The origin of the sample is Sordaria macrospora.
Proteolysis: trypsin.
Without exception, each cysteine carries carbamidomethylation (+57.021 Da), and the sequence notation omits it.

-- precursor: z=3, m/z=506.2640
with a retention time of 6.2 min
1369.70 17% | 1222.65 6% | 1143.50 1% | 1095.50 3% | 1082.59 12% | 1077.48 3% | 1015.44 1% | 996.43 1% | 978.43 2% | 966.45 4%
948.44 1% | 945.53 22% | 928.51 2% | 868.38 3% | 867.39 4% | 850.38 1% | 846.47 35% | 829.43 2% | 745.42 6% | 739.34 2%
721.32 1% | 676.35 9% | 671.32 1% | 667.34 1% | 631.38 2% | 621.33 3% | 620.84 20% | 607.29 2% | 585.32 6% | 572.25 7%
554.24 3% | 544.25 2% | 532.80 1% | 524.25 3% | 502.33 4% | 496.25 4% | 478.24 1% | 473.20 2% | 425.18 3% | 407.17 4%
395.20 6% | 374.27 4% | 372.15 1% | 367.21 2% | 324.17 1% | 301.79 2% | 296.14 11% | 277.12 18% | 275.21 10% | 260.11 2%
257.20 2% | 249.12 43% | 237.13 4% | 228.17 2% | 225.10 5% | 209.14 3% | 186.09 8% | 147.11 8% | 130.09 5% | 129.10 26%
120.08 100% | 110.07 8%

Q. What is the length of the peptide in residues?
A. A total of 13 residues.

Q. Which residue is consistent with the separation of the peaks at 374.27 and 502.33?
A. The peaks are 128.06 apart, matching glutamine (Q) with residue mass 128.06.

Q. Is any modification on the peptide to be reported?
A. No, none.

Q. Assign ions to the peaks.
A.
y(1) +K 147.11
y(2) +K 275.21
y(3) +V 374.27
y(4) +Q 502.33
y(5) +E 631.38
y(6) +N 745.42
y(7) +T 846.47
y(8) +V 945.53
y(9) +H 1082.59
y(10)²⁺ +S 585.32
y(11)²⁺ +A 620.84
y(12) +E 1369.70
b(2) +FE 277.12
b(5) +ASH 572.25
b(6) +V 671.32
b(9) +TNE 1015.44
b(10) +Q 1143.50
y(1)-H2O 129.10
y(1)-NH3 130.09
y(2)-H2O 257.20
y(7)-NH3 829.43
y(8)-NH3 928.51
y(9)-H2O²⁺ 532.80
y(11)-H2O 1222.65
y(12)-H2O²⁺ 676.35
b(5)-H2O 554.24
a(2) 249.12
a(5) 544.25
internal HV-CO 209.14
internal SH 225.10
internal VK 228.17
internal HV 237.13
internal ASH 296.14
internal SHV 324.17
internal NEQ 372.15
internal ASHV 395.20
internal EASH 425.18
internal TNEQ 473.20
imm(H) 110.07
imm(F) 120.08

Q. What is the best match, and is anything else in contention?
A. FEASHVTNEQVKK
Certainty: almost certain
Also possible: none close

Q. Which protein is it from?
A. Catalase (SMACR_06468, A0A8S8ZN54), residues 503 to 515.

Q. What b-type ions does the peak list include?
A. b2, b5, b6, b9 and b10.